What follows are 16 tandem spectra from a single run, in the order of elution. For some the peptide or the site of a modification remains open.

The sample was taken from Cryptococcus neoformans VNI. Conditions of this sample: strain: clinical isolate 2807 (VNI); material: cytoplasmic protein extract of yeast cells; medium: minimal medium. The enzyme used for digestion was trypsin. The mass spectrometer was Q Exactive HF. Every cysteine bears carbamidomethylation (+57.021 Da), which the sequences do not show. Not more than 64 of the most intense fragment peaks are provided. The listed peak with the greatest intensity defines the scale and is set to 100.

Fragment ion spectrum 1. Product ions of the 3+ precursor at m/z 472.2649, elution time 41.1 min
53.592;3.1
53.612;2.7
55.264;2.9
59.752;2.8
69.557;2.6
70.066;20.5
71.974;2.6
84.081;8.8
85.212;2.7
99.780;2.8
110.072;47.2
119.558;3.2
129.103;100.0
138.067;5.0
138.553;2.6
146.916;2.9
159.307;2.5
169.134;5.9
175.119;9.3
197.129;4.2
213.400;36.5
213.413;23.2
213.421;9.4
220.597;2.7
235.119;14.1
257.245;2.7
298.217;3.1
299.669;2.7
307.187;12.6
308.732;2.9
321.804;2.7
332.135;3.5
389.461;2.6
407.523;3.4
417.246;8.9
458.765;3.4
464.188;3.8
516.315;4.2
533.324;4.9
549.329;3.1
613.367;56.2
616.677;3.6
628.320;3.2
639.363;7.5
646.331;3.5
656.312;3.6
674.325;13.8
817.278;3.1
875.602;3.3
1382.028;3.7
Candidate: HPDGGPLKPVLER - confident, 99%
Formula: C63H103N19O18 | Measured neutral mass: 1413.773 Da
Matched peaks: [(175.12, "y1 +R"), (417.25, "y3 +LE"), (516.32, "y4 +V"), (613.37, "y5 +P"), (307.19, "y5++"), (533.32, "y10++"), (639.36, "y12++ +PD"), (235.12, "b2 +HP"), (464.19, "b5 +DGG"), (674.33, "b7 +PL"), (332.14, "b3-H2O"), (656.31, "b7-H2O"), (646.33, "a7"), (169.13, "internal PV-CO"), (197.13, "internal PV"), (70.07, "immonium P"), (84.08, "immonium K-NH3"), (110.07, "immonium H")]

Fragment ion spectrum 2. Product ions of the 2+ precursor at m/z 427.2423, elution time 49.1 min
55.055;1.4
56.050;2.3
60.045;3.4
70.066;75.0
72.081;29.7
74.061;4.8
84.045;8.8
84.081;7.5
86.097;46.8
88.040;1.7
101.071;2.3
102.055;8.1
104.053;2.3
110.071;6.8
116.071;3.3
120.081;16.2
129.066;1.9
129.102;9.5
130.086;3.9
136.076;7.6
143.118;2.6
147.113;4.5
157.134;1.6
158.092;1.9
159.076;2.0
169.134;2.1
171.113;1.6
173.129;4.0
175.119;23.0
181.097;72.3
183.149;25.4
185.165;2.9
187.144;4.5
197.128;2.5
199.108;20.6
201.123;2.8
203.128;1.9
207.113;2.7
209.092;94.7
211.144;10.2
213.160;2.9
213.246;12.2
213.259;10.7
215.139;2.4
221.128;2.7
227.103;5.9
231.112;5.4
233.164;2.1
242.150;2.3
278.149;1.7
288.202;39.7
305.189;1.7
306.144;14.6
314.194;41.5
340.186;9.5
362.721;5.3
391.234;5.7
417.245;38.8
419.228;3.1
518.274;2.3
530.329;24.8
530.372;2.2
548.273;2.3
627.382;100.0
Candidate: EPPLEIR - confident, 99%
Formula: C38H64N10O12 | Measured neutral mass: 852.470 Da
Matched peaks: [(175.12, "y1 +R"), (288.20, "y2 +I"), (417.25, "y3 +E"), (530.33, "y4 +L"), (627.38, "y5 +P"), (314.19, "y5++"), (362.72, "y6++ +P"), (227.10, "b2 +EP"), (158.09, "y1-NH3"), (305.19, "y5-H2O++"), (209.09, "b2-H2O"), (306.14, "b3-H2O"), (419.23, "b4-H2O"), (548.27, "b5-H2O"), (102.06, "a1"), (199.11, "a2"), (183.15, "internal PL-CO"), (211.14, "internal PL"), (340.19, "internal PLE"), (70.07, "immonium P"), (84.05, "immonium E-H2O"), (86.10, "immonium L/I")]

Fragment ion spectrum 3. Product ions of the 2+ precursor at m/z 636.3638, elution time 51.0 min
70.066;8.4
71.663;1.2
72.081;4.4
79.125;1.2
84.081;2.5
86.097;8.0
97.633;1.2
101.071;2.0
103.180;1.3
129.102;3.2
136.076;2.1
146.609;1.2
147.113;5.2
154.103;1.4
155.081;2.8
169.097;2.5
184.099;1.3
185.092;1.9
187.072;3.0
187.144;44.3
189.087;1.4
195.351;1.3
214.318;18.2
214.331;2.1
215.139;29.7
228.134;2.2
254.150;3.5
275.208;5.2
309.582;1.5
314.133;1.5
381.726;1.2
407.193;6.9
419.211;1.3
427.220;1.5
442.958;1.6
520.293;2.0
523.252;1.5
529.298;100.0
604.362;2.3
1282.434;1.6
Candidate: TLPGVAELSEKK - probable, 90%
Formula: C56H98N14O19 | Measured neutral mass: 1270.713 Da
Matched peaks: [(147.11, "y1 +K"), (275.21, "y2 +K"), (604.36, "y5 +LSE"), (529.30, "y10++"), (215.14, "b2 +TL"), (129.10, "y1-H2O"), (520.29, "y10-H2O++"), (187.14, "a2"), (155.08, "internal PG"), (228.13, "internal GVA"), (254.15, "internal PGV"), (70.07, "immonium P"), (72.08, "immonium V"), (84.08, "immonium K-NH3"), (86.10, "immonium L/I")]

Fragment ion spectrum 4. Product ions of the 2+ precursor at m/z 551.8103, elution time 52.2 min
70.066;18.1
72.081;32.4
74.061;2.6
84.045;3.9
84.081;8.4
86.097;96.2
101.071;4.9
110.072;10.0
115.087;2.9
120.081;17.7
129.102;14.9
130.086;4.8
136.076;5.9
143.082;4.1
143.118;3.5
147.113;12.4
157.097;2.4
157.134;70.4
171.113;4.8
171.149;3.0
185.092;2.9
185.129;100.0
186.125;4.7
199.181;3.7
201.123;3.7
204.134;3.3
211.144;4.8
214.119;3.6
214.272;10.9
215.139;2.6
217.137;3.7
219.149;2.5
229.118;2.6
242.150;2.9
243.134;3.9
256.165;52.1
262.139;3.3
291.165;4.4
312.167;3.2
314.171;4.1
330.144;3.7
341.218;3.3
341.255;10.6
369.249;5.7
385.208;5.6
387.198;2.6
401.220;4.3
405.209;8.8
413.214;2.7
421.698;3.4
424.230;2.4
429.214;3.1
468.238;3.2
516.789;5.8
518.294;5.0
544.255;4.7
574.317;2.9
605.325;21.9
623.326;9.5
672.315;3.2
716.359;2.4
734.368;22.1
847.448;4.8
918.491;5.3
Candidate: LAALESINSGK - confident, 99%
Formula: C47H83N13O17 | Measured neutral mass: 1101.606 Da
Matched peaks: [(147.11, "y1 +K"), (204.13, "y2 +G"), (291.17, "y3 +S"), (405.21, "y4 +N"), (518.29, "y5 +I"), (605.33, "y6 +S"), (734.37, "y7 +E"), (847.45, "y8 +L"), (424.23, "y8++"), (918.49, "y9 +A"), (185.13, "b2 +LA"), (256.17, "b3 +A"), (369.25, "b4 +L"), (129.10, "y1-H2O"), (130.09, "y1-NH3"), (186.13, "y2-H2O"), (387.20, "y4-H2O"), (716.36, "y7-H2O"), (157.13, "a2"), (341.26, "a4"), (115.09, "internal AA-CO"), (143.08, "internal AA"), (201.12, "internal SI"), (215.14, "internal LE-CO"), (243.13, "internal LE"), (314.17, "internal ALE"), (385.21, "internal AALE"), (84.05, "immonium E-H2O"), (84.08, "immonium K-NH3"), (86.10, "immonium L/I")]

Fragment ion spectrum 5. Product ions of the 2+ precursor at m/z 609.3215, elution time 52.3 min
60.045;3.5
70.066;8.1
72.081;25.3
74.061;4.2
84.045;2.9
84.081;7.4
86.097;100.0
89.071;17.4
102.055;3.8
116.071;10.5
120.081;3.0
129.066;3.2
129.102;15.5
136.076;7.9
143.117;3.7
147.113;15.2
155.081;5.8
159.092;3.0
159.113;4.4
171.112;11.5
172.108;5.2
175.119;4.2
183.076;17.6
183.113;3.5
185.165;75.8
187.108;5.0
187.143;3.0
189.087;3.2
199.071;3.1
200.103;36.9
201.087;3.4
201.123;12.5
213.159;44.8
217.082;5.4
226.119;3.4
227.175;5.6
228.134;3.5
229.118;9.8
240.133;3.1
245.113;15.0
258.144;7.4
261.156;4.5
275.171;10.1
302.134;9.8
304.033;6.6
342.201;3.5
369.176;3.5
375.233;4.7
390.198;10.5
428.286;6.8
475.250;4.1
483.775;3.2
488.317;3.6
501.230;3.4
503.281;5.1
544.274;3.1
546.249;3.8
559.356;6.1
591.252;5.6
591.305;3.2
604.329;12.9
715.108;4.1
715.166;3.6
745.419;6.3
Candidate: LGSENLTLDQK - confident, 99%
Formula: C51H88N14O20 | Measured neutral mass: 1216.628 Da
Matched peaks: [(147.11, "y1 +K"), (275.17, "y2 +Q"), (390.20, "y3 +D"), (503.28, "y4 +L"), (604.33, "y5 +T"), (171.11, "b2 +LG"), (258.14, "b3 +S"), (501.23, "b5 +EN"), (129.10, "y1-H2O"), (240.13, "b3-H2O"), (369.18, "b4-H2O"), (143.12, "a2"), (60.05, "immonium S"), (74.06, "immonium T"), (84.05, "immonium E-H2O"), (84.08, "immonium K-NH3"), (86.10, "immonium L/I"), (102.06, "immonium E")]

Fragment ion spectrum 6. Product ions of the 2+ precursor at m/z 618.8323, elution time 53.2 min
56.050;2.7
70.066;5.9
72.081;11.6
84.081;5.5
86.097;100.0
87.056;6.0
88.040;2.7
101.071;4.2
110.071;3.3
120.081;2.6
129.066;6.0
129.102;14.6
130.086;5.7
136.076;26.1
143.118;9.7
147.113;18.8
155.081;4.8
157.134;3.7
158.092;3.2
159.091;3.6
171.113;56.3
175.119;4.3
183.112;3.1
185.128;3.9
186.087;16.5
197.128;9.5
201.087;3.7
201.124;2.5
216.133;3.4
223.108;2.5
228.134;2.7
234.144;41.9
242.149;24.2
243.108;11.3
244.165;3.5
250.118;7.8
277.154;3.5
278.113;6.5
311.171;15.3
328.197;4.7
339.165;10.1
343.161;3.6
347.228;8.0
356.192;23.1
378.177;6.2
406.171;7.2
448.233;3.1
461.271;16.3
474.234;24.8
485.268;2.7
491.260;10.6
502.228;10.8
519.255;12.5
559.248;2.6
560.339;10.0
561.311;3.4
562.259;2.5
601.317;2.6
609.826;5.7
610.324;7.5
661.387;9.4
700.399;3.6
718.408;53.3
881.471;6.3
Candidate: LGANYGTVNISK - confident, 99%
Formula: C54H89N15O18 | Measured neutral mass: 1235.650 Da
Matched peaks: [(147.11, "y1 +K"), (234.14, "y2 +S"), (347.23, "y3 +I"), (461.27, "y4 +N"), (560.34, "y5 +V"), (661.39, "y6 +T"), (718.41, "y7 +G"), (881.47, "y8 +Y"), (171.11, "b2 +LG"), (242.15, "b3 +A"), (356.19, "b4 +N"), (519.26, "b5 +Y"), (129.10, "y1-H2O"), (130.09, "y1-NH3"), (216.13, "y2-H2O"), (700.40, "y7-H2O"), (339.17, "b4-NH3"), (502.23, "b5-NH3"), (559.25, "b6-NH3"), (143.12, "a2"), (328.20, "a4"), (491.26, "a5"), (609.83, "p-H2O++"), (610.32, "p-NH3++"), (101.07, "internal GA-CO"), (129.07, "internal GA"), (158.09, "internal AN-CO"), (183.11, "internal TV-H2O"), (186.09, "internal AN"), (201.12, "internal TV"), (228.13, "internal NI"), (243.11, "internal GAN"), (250.12, "internal NY-CO"), (278.11, "internal NY"), (406.17, "internal GANY"), (72.08, "immonium V"), (84.08, "immonium K-NH3"), (86.10, "immonium L/I"), (87.06, "immonium N"), (136.08, "immonium Y")]

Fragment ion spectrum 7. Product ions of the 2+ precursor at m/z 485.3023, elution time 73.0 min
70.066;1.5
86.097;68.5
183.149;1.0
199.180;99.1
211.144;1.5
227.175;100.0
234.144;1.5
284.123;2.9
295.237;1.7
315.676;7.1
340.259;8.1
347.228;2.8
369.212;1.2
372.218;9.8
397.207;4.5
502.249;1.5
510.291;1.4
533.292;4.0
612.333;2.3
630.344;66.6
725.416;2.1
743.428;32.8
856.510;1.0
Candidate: LILPGELSK - confident, 99%
Formula: C45H80N10O13 | Measured neutral mass: 968.590 Da
Matched peaks: [(234.14, "y2 +SK"), (347.23, "y3 +L"), (533.29, "y5 +GE"), (630.34, "y6 +P"), (315.68, "y6++"), (743.43, "y7 +L"), (372.22, "y7++"), (856.51, "y8 +I"), (227.18, "b2 +LI"), (340.26, "b3 +L"), (612.33, "y6-H2O"), (725.42, "y7-H2O"), (199.18, "a2"), (183.15, "internal LP-CO"), (211.14, "internal LP"), (284.12, "internal PGE"), (397.21, "internal LPGE"), (70.07, "immonium P"), (86.10, "immonium L/I")]

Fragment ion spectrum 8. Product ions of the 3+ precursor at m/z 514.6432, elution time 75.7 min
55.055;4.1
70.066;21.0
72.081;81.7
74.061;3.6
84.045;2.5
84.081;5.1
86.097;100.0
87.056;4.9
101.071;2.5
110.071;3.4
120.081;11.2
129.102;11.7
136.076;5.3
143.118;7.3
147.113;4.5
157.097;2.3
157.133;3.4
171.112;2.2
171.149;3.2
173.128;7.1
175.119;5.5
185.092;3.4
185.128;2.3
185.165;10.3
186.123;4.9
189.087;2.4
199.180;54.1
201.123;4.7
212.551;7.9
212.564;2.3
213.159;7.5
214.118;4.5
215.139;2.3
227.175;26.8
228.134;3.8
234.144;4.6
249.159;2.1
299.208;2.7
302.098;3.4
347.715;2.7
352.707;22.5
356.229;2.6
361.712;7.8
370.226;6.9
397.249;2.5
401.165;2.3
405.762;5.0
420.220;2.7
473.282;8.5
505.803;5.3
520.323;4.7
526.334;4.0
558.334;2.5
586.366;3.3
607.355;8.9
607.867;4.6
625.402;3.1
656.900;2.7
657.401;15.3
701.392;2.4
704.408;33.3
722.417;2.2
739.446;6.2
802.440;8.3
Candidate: VGKQIVNVPSFVVR - confident, 99%
Formula: C71H120N20O18 | Measured neutral mass: 1540.908 Da
Matched peaks: [(175.12, "y1 +R"), (520.32, "y4 +FVV"), (607.36, "y5 +S"), (704.41, "y6 +P"), (352.71, "y6++"), (157.10, "b2 +VG"), (526.33, "b5 +KQI"), (625.40, "b6 +V"), (739.45, "b7 +N"), (370.23, "b7++"), (356.23, "y3-NH3"), (722.42, "b7-NH3"), (361.71, "b7-NH3++"), (129.10, "a2"), (185.09, "internal PS"), (185.17, "internal IV-CO"), (186.12, "internal GK"), (213.16, "internal IV"), (214.12, "internal VN"), (70.07, "immonium P"), (72.08, "immonium V"), (84.05, "immonium Q-NH3"), (84.08, "immonium K-NH3"), (86.10, "immonium L/I"), (87.06, "immonium N"), (101.07, "immonium Q"), (120.08, "immonium F")]

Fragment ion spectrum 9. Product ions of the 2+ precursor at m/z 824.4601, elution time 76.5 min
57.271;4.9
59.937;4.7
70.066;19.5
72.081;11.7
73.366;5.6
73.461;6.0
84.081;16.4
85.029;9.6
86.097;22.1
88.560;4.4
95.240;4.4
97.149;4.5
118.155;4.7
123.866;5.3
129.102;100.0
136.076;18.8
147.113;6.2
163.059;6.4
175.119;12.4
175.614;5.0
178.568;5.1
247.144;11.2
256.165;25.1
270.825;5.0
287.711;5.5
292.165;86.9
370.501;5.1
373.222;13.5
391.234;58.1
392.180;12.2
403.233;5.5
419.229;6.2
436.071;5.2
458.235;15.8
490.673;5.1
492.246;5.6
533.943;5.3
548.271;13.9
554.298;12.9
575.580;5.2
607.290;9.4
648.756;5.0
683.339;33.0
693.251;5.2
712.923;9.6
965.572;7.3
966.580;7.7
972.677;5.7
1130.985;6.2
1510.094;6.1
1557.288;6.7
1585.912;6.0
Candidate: YKVYEPVLVVGPER - probable, 90%
Formula: C78H122N18O21 | Measured neutral mass: 1646.906 Da
Matched peaks: [(175.12, "y1 +R"), (458.24, "y4 +GPE"), (965.57, "y9"), (292.17, "b2 +YK"), (391.23, "b3 +V"), (554.30, "b4 +Y"), (683.34, "b5 +E"), (373.22, "b3-H2O"), (256.17, "internal VVG"), (392.18, "internal VYE"), (70.07, "immonium P"), (72.08, "immonium V"), (84.08, "immonium K-NH3"), (86.10, "immonium L/I"), (136.08, "immonium Y"), (966.58, "y9 13C")]

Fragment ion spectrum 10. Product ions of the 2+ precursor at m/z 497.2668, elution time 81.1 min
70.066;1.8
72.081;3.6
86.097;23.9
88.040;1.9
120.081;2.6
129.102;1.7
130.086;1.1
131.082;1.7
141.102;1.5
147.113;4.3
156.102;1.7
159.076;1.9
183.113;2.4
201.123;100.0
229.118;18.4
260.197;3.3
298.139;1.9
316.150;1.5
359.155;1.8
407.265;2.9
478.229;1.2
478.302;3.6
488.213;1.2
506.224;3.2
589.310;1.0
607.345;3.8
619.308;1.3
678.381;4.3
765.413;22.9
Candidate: DISAEAFIK - confident, 99%
Formula: C45H72N10O15 | Measured neutral mass: 992.519 Da
Matched peaks: [(147.11, "y1 +K"), (260.20, "y2 +I"), (407.27, "y3 +F"), (478.30, "y4 +A"), (607.35, "y5 +E"), (678.38, "y6 +A"), (765.41, "y7 +S"), (229.12, "b2 +DI"), (316.15, "b3 +S"), (129.10, "y1-H2O"), (130.09, "y1-NH3"), (298.14, "b3-H2O"), (88.04, "a1"), (201.12, "a2"), (131.08, "internal SA-CO"), (159.08, "internal SA"), (359.16, "internal SAEA"), (86.10, "immonium L/I"), (120.08, "immonium F")]

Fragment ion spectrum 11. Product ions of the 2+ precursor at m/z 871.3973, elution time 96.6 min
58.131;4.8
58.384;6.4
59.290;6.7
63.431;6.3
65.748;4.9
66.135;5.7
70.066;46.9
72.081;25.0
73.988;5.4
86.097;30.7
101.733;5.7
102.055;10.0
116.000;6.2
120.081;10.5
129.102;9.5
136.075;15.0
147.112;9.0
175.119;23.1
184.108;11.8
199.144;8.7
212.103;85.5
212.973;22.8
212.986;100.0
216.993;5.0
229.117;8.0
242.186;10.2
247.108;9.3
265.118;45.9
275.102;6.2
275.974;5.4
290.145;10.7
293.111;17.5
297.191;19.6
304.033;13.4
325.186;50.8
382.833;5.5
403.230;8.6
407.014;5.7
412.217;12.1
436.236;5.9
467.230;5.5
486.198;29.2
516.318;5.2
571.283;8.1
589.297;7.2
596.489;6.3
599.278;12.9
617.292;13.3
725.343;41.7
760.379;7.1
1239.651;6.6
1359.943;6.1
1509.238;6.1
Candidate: EYPNISYDEDLLDR - confident, 99%
Formula: C76H112N18O29 | Measured neutral mass: 1740.780 Da
Matched peaks: [(175.12, "y1 +R"), (290.15, "y2 +D"), (403.23, "y3 +L"), (516.32, "y4 +L"), (760.38, "y6 +ED"), (725.34, "y12++"), (293.11, "b2 +EY"), (617.29, "b5 +PNI"), (275.10, "b2-H2O"), (486.20, "b4-H2O"), (599.28, "b5-H2O"), (102.06, "a1"), (265.12, "a2"), (589.30, "a5"), (325.19, "internal PNI"), (412.22, "internal PNIS"), (70.07, "immonium P"), (86.10, "immonium L/I"), (136.08, "immonium Y")]

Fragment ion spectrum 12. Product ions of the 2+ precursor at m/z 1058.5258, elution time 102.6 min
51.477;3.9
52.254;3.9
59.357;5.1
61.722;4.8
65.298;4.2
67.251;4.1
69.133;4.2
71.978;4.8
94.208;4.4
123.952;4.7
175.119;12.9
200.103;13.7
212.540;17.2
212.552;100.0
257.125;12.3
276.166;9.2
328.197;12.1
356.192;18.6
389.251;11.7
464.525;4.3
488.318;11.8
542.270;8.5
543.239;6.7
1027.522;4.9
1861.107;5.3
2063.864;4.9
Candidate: AQGVWNIEDAAGSDDVVLTR - probable, 90%
Formula: C90H142N26O33 | Measured neutral mass: 2115.037 Da
Matched peaks: [(175.12, "y1 +R"), (276.17, "y2 +T"), (389.25, "y3 +L"), (488.32, "y4 +V"), (200.10, "b2 +AQ"), (257.13, "b3 +G"), (356.19, "b4 +V"), (542.27, "b5 +W"), (328.20, "a4")]

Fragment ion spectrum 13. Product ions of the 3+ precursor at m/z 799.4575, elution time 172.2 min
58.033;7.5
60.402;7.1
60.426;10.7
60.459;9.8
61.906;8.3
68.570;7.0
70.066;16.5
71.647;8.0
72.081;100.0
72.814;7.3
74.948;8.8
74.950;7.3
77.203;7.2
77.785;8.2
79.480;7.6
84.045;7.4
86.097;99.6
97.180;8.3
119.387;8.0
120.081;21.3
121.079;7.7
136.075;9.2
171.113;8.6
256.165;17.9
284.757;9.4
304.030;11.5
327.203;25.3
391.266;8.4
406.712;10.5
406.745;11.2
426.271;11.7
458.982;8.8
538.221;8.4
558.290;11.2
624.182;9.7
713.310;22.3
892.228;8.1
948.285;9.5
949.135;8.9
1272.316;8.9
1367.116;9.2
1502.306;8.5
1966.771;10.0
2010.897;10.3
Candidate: VGVAVTDVLTGHYAQSGILAALLK - possible, 60%
Measured neutral mass: 2395.351 Da
Matched peaks: [(256.17, "b3 +VGV"), (327.20, "b4 +A"), (426.27, "b5 +V"), (391.27, "y8-NH3++"), (171.11, "internal VA"), (72.08, "immonium V"), (84.05, "immonium Q-NH3"), (86.10, "immonium L/I"), (136.08, "immonium Y")]

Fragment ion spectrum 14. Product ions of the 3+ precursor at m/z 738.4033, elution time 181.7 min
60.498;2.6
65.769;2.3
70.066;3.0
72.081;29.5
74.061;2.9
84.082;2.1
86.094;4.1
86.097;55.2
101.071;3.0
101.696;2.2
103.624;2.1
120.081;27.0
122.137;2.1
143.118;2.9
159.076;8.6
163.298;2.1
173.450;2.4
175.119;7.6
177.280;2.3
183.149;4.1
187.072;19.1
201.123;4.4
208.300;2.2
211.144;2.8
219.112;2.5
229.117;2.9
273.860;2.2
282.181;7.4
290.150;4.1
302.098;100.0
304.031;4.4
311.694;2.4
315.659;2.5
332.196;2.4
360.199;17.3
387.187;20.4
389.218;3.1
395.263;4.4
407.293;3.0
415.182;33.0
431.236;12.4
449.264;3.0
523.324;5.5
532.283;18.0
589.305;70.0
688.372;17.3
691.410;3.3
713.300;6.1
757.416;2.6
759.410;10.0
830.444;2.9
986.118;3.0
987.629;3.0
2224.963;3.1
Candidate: DADLPLALQSVLFAAVGTAGQR - confident, 99%
Formula: C98H161N27O31 | Measured neutral mass: 2212.188 Da
Matched peaks: [(175.12, "y1 +R"), (360.20, "y3 +GQ"), (431.24, "y4 +A"), (532.28, "y5 +T"), (589.31, "y6 +G"), (688.37, "y7 +V"), (759.41, "y8 +A"), (830.44, "y9 +A"), (187.07, "b2 +DA"), (302.10, "b3 +D"), (415.18, "b4 +L"), (159.08, "a2"), (387.19, "a4"), (183.15, "internal LP-CO"), (201.12, "internal DL-CO"), (211.14, "internal LP"), (219.11, "internal FA"), (229.12, "internal DL"), (282.18, "internal PLA"), (290.15, "internal FAA"), (332.20, "internal LFA"), (389.22, "internal FAAV"), (395.26, "internal LPLA"), (523.32, "internal PLALQ"), (70.07, "immonium P"), (72.08, "immonium V"), (74.06, "immonium T"), (86.10, "immonium L/I"), (101.07, "immonium Q"), (120.08, "immonium F")]

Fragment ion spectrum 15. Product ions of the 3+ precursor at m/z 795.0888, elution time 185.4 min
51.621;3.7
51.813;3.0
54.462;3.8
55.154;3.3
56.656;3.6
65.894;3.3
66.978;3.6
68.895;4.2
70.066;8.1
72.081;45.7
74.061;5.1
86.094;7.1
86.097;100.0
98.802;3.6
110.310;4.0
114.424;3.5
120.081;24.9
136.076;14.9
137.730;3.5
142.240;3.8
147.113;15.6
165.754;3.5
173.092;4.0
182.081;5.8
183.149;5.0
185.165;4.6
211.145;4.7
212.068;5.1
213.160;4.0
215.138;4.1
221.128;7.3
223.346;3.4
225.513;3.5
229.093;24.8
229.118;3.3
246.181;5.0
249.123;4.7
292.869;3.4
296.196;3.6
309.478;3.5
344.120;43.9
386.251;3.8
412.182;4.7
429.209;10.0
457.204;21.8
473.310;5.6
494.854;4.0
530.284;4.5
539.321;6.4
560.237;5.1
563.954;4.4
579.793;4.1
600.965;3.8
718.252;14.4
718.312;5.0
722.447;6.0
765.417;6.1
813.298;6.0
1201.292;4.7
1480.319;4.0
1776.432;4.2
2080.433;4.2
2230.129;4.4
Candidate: NNDIPITNLVLTFYYENIVK - probable, 90%
Formula: C111H171N25O33 | Measured neutral mass: 2382.245 Da
Matched peaks: [(147.11, "y1 +K"), (74.06, "y1++"), (246.18, "y2 +V"), (473.31, "y4 +NI"), (765.42, "y6 +YE"), (229.09, "b2 +NN"), (344.12, "b3 +D"), (457.20, "b4 +I"), (579.79, "y9-H2O++"), (212.07, "b2-NH3"), (429.21, "a4"), (183.15, "internal IP-CO"), (185.17, "internal LV-CO"), (211.15, "internal IP"), (213.16, "internal LV"), (215.14, "internal IT"), (221.13, "internal TF-CO"), (229.12, "internal DI"), (249.12, "internal TF"), (539.32, "internal PITNL"), (70.07, "immonium P"), (72.08, "immonium V"), (86.10, "immonium L/I"), (120.08, "immonium F"), (136.08, "immonium Y")]

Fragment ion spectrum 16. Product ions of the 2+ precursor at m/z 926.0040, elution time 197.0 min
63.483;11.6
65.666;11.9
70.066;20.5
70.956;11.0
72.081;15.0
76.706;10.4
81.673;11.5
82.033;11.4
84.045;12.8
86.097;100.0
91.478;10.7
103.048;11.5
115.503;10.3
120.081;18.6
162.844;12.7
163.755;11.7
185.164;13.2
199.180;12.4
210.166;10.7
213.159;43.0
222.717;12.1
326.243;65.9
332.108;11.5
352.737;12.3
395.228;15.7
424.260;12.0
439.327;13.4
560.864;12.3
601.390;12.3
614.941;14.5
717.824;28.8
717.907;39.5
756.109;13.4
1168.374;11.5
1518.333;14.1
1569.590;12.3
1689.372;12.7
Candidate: VLIIGGGAANFSDVAATFK - possible, 60%
Measured neutral mass: 1849.993 Da
Matched peaks: [(395.23, "y3 +TFK"), (213.16, "b2 +VL"), (326.24, "b3 +I"), (439.33, "b4 +I"), (185.16, "a2"), (72.08, "immonium V"), (86.10, "immonium L/I"), (120.08, "immonium F")]